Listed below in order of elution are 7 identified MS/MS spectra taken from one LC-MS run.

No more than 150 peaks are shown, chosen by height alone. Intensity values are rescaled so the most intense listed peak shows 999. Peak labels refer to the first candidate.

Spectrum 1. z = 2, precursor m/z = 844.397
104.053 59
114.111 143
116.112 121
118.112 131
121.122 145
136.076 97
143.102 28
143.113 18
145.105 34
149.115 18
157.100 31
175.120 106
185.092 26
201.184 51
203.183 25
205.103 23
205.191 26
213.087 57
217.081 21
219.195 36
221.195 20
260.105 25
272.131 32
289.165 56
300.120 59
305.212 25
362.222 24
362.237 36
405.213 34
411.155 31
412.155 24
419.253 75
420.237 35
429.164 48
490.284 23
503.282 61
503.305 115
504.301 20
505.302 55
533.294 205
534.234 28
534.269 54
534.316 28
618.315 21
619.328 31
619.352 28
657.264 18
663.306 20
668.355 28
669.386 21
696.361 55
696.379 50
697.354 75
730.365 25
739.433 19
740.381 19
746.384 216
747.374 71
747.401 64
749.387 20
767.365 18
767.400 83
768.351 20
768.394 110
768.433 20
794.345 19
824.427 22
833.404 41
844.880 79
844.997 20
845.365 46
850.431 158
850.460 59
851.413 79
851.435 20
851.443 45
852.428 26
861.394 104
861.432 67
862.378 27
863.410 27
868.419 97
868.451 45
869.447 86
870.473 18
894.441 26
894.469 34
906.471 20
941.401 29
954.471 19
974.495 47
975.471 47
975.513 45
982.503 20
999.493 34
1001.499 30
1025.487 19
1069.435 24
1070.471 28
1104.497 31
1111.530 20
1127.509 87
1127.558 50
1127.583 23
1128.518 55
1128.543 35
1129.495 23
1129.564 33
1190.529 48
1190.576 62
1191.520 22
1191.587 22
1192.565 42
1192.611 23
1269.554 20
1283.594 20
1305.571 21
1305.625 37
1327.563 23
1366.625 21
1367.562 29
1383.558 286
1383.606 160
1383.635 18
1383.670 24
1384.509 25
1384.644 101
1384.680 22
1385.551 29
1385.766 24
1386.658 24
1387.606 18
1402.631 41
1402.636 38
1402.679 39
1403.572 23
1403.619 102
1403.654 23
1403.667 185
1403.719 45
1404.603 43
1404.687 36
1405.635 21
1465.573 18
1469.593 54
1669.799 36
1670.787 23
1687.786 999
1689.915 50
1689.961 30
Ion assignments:
- 175.120: y1 +R
- 405.213: y3 +TE
- 663.306: y5 +EE
- 794.345: y6 +M
- 941.401: y7 +F
- 1269.554: y10 +AEQ
- 362.237: b1 +(+304.21)-G
- 419.253: b2 +G
- 619.328: b4 +AE
- 747.401: b5 +Q
- 894.469: b6 +F
- 1283.594: b9 +MEE
- 1384.644: b10 +T
- 730.365: b5-NH3
- 1366.625: b10-H2O
- 104.053: M immonium
- 305.212: tag ion
- 114.111: reporter
- 116.112: reporter
- 118.112: reporter
- 121.122: reporter
Match: (+304.21)-GGAEQFMEETER - probable
Modified residues: an iTRAQ 8-plex tag on the N-terminus | Molecular formula: C63[13C]7H110N19[15N]O26S | Matched intensity: 15% | Backbone bonds with an ion: 9 of 11

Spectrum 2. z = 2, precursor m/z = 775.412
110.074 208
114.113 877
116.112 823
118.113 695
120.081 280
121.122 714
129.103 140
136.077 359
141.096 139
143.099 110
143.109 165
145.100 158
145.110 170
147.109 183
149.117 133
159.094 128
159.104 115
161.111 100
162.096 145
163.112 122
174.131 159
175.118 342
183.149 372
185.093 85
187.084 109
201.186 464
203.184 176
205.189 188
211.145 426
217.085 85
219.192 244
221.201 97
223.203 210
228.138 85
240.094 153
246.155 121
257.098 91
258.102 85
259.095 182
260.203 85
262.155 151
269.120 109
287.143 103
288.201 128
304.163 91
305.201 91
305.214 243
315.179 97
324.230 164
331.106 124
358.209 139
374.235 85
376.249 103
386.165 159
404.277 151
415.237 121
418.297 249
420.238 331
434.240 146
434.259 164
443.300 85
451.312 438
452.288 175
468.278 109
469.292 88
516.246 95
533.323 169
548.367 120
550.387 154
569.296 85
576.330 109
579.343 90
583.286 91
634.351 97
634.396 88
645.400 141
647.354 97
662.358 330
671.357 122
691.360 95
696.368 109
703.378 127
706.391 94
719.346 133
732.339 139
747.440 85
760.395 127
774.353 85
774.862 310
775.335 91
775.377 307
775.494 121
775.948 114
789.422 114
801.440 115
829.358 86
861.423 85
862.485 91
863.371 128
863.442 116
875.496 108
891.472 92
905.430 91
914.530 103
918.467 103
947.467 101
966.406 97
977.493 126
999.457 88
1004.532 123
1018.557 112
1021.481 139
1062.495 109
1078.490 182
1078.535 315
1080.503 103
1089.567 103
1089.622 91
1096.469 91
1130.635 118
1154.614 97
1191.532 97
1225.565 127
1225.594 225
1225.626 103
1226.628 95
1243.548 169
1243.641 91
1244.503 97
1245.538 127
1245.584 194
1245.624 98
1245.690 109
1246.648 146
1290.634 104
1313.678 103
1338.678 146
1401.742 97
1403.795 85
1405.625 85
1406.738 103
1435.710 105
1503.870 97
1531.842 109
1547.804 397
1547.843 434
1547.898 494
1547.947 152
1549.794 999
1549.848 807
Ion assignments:
- 175.118: y1 +R
- 304.163: y2 +E
- 861.423: y6
- 434.259: b1 +(+304.21)-E
- 576.330: b3 +AA
- 875.496: b5 +IW
- 1004.532: b6 +E
- 1246.648: b8 +LE
- 159.094: W immonium
- 305.214: tag ion
- 114.113: reporter
- 116.112: reporter
- 118.113: reporter
- 121.122: reporter
Match: (+304.21)-EAAIWELEER - probable
Modified residues: an iTRAQ 8-plex tag on the N-terminus | Molecular formula: C62[13C]7H108N17[15N]O22 | Matched intensity: 18% | Backbone bonds with an ion: 7 of 9

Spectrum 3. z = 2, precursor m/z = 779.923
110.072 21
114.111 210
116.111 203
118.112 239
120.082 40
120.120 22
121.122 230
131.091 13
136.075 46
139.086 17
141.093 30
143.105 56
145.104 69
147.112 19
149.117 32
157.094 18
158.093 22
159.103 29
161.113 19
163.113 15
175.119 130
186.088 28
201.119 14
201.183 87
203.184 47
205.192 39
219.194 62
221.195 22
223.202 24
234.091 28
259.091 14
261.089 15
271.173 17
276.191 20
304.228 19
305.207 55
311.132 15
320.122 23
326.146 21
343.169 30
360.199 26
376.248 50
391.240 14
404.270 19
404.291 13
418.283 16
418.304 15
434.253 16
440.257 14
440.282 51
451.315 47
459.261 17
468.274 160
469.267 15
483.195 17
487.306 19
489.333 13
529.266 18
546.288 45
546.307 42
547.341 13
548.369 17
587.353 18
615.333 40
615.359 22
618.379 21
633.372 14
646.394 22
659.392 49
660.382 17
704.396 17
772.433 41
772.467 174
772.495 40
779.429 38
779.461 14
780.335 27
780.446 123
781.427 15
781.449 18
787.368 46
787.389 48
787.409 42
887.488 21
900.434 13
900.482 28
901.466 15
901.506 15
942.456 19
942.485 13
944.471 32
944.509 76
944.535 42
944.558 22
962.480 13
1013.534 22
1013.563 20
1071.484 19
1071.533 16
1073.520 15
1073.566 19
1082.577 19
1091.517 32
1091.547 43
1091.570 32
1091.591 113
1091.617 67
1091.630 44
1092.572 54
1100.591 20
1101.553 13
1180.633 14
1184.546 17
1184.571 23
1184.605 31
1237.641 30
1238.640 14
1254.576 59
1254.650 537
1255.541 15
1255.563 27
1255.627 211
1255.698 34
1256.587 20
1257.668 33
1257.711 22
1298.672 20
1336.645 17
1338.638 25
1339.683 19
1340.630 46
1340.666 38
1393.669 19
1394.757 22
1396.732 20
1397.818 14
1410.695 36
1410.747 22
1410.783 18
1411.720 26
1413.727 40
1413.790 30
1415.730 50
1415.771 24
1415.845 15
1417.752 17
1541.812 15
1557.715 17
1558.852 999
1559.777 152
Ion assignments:
- 175.119: y1 +R
- 360.199: y3 +GQ
- 459.261: y4 +V
- 546.307: y5 +S
- 659.392: y6 +I
- 772.467: y7 +I
- 887.488: y8 +D
- 944.509: y9 +G
- 1091.591: y10 +F
- 546.288: y10++
- 468.274: b1 +(+304.21)-Y
- 615.333: b2 +F
- 787.389: b4 +GD
- 900.482: b5 +I
- 1013.563: b6 +I
- 1100.591: b7 +S
- 158.093: y1-NH3
- 343.169: y3-NH3
- 529.266: y5-NH3
- 1073.566: y10-H2O
- 1082.577: b7-H2O
- 440.282: a1
- 587.353: a2
- 1558.852: precursor
- 320.122: FGD internal
- 136.075: Y immonium
- 114.111: reporter
- 116.111: reporter
- 118.112: reporter
- 120.120: reporter
- 121.122: reporter
Match: (+304.21)-YFGDIISVGQR - secure
Modified residues: an iTRAQ 8-plex tag on the N-terminus | Molecular formula: C64[13C]7H111N18[15N]O20 | Matched intensity: 44% | Backbone bonds with an ion: 9 of 10

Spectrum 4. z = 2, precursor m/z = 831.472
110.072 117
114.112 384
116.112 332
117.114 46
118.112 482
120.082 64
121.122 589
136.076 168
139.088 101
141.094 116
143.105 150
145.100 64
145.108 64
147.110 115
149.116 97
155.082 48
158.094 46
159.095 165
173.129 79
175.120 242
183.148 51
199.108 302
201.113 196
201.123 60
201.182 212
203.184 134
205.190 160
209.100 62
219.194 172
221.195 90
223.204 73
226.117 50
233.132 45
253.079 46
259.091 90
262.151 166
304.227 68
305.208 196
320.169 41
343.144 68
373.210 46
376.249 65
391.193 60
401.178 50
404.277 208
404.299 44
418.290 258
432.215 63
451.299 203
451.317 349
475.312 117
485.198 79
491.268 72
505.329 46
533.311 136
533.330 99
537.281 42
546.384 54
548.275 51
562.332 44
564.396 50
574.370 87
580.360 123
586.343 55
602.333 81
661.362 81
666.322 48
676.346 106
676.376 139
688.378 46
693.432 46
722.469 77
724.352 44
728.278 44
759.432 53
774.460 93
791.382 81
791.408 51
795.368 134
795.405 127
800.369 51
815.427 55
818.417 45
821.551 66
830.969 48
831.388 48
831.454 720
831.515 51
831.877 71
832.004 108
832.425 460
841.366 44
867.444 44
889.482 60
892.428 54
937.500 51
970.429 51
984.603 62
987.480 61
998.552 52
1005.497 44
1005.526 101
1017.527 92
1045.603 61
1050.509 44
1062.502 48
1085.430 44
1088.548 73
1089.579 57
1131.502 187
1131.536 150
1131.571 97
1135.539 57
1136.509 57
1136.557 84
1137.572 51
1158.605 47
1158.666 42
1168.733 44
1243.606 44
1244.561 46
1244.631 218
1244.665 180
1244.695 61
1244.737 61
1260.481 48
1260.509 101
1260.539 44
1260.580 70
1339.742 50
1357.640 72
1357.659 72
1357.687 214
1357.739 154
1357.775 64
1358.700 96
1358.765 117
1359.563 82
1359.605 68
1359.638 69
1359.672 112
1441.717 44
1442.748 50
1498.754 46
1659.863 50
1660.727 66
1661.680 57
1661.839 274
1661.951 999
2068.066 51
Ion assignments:
- 175.120: y1 +R
- 262.151: y2 +S
- 391.193: y3 +E
- 759.432: y7
- 1017.527: y9 +EE
- 1088.548: y10 +A
- 1244.665: y12 +GV
- 418.290: b1 +(+304.21)-L
- 475.312: b2 +G
- 774.460: b5 +VAE
- 1045.603: b8 +EAA
- 1158.666: b9 +L
- 158.094: y1-NH3
- 546.384: a3
- 114.112: reporter
- 116.112: reporter
- 117.114: reporter
- 118.112: reporter
- 121.122: reporter
Match: (+304.21)-LGVAEEAALLESR - probable
Modified residues: an iTRAQ 8-plex tag on the N-terminus | Molecular formula: C65[13C]7H124N19[15N]O24 | Matched intensity: 20% | Backbone bonds with an ion: 11 of 12

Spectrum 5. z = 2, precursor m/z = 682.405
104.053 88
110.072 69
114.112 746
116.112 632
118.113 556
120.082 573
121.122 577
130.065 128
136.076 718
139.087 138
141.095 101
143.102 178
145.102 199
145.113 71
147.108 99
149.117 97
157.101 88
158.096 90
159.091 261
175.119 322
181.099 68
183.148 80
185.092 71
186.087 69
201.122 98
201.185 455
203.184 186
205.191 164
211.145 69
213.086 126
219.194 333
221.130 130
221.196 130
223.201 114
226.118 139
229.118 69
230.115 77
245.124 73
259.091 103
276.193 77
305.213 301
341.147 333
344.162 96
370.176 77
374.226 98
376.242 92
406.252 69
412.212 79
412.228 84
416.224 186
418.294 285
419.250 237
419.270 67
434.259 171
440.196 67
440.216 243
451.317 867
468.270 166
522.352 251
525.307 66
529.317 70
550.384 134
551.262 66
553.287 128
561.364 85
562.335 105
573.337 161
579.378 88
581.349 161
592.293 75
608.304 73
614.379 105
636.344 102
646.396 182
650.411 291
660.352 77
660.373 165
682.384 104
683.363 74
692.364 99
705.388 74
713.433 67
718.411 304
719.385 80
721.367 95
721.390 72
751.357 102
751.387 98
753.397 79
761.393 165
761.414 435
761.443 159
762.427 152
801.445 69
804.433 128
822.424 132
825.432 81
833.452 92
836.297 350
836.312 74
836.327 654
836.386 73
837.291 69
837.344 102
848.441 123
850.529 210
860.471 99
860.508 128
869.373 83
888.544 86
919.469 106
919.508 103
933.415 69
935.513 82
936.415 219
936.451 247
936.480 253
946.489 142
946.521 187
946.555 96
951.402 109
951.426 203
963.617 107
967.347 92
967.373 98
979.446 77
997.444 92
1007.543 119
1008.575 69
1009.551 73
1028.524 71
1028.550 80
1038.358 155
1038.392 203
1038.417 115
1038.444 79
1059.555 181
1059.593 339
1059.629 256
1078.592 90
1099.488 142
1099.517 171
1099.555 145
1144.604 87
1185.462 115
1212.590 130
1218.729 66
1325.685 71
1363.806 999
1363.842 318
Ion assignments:
- 175.119: y1 +R
- 718.411: y6
- 833.452: y7 +D
- 946.521: y8 +L
- 418.294: b1 +(+304.21)-L
- 646.396: b3 +LD
- 888.544: b5 +LE
- 158.096: y1-NH3
- 245.124: y2-NH3
- 1363.806: precursor
- 305.213: tag ion
- 114.112: reporter
- 116.112: reporter
- 118.113: reporter
- 121.122: reporter
Match: (+304.21)-LLDLELTSR - probable
Modified residues: an iTRAQ 8-plex tag on the N-terminus | Molecular formula: C53[13C]7H106N15[15N]O19 | Matched intensity: 21% | Backbone bonds with an ion: 5 of 8

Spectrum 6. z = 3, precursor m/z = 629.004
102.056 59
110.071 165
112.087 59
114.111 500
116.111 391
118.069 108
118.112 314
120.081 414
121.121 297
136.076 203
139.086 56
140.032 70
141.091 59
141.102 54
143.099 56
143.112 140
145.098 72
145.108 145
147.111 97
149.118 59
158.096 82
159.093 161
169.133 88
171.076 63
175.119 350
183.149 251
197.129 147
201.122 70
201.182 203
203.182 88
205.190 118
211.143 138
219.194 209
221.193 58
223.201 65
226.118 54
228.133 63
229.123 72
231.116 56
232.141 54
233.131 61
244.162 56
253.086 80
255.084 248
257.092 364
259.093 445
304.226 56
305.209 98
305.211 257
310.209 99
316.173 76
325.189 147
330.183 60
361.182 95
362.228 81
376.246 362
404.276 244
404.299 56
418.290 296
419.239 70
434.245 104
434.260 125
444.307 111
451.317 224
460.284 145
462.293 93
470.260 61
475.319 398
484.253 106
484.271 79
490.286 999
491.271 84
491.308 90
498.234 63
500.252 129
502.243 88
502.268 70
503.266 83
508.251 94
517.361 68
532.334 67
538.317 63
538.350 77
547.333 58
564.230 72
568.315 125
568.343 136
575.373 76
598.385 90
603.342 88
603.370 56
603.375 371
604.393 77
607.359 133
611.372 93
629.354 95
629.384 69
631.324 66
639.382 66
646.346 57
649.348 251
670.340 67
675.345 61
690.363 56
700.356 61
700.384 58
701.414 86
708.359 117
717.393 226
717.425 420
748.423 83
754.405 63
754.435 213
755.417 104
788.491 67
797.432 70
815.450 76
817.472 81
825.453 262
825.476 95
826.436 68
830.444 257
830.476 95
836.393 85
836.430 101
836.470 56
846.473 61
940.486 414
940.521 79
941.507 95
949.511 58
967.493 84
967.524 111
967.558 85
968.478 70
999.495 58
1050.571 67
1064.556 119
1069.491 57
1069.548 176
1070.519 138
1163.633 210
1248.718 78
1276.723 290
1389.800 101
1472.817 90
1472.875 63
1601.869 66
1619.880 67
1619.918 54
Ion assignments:
- 175.119: y1 +R
- 361.182: y3 +GE
- 508.251: y4 +F
- 708.359: y6 +SL
- 836.430: y7 +Q
- 949.511: y8 +L
- 1050.571: y9 +T
- 434.260: b1 +(+304.21)-E
- 649.348: b3 +SQ
- 748.423: b4 +V
- 158.096: y1-NH3
- 690.363: y6-H2O
- 631.324: b3-H2O
- 102.056: E immonium
- 112.087: R-NH3 immonium
- 305.211: tag ion
- 114.111: reporter
- 116.111: reporter
- 118.112: reporter
- 121.121: reporter
Match: (+304.21)-ESQVSTLQSLFGER - probable
Modified residues: an iTRAQ 8-plex tag on the N-terminus | Molecular formula: C74[13C]7H133N22[15N]O28 | Matched intensity: 17% | Backbone bonds with an ion: 10 of 13

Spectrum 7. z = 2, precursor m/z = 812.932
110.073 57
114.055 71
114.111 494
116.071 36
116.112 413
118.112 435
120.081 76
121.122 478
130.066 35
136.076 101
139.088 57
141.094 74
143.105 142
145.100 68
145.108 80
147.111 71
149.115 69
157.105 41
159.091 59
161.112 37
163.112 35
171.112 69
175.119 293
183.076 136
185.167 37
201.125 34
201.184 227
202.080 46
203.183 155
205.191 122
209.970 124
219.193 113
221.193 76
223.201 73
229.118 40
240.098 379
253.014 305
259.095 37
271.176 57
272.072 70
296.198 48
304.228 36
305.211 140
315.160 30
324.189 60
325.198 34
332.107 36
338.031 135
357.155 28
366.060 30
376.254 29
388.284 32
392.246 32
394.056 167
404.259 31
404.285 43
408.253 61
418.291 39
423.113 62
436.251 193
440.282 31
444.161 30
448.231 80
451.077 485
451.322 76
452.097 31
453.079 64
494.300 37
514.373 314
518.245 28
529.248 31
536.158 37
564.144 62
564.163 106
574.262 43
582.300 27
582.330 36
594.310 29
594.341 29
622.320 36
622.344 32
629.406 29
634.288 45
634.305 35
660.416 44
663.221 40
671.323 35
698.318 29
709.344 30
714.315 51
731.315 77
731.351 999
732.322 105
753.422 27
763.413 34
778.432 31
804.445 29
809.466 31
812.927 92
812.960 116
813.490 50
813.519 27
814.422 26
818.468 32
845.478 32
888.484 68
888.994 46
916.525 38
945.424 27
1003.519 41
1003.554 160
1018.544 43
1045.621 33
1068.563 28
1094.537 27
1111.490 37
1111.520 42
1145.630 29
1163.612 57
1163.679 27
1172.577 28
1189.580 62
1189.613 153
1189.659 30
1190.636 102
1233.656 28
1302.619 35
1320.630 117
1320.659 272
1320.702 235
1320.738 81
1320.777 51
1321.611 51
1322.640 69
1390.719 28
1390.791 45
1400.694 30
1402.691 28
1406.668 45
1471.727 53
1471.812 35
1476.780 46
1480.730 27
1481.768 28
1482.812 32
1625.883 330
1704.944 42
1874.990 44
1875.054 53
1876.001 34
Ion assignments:
- 175.119: y1 +R
- 514.373: y4 +LLL
- 629.406: y5 +D
- 845.478: y7 +SE
- 916.525: y8 +A
- 1003.554: y9 +S
- 1189.613: y10 +W
- 436.251: b1 +(+304.21)-M
- 622.344: b2 +W
- 1111.490: b7
- 271.176: y2-NH3
- 1172.577: y10-NH3
- 408.253: a1
- 594.341: a2
- 159.091: W immonium
- 305.211: tag ion
- 114.111: reporter
- 116.112: reporter
- 118.112: reporter
- 121.122: reporter
Match: (+304.21)-MWSASEDLLLR - probable
Modified residues: an iTRAQ 8-plex tag on the N-terminus | Molecular formula: C65[13C]7H117N18[15N]O21S | Matched intensity: 26% | Backbone bonds with an ion: 7 of 10

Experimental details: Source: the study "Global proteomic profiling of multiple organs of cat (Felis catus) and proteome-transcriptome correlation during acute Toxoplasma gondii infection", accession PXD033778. The sample derives from Felis catus. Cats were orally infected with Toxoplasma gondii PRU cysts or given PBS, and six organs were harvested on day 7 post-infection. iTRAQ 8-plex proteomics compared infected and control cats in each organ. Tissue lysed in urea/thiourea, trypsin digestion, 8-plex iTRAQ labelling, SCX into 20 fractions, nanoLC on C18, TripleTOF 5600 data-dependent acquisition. Sample details: time: 7 days post-infection. Proteins were cut into peptides with trypsin. Spectra from TripleTOF 5600.